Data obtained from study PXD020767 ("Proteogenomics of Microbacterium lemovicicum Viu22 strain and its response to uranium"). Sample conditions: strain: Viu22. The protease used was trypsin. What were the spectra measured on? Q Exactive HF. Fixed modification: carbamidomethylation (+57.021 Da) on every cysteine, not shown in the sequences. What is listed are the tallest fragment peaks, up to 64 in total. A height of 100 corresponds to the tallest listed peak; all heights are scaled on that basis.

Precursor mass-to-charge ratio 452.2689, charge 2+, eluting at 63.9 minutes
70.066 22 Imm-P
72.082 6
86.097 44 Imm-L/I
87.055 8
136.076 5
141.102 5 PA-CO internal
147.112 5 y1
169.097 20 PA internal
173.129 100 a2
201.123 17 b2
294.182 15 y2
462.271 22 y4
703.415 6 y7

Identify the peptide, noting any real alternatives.
1. SLAGIPAFK [firm]

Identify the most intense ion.
The signal at m/z 173.129 is annotated a2: the first 2 residues (SL), charge 1+, minus CO.

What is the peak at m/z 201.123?
Peak at m/z 201.123, assigned b2: the first 2 residues (SL), charge 1+.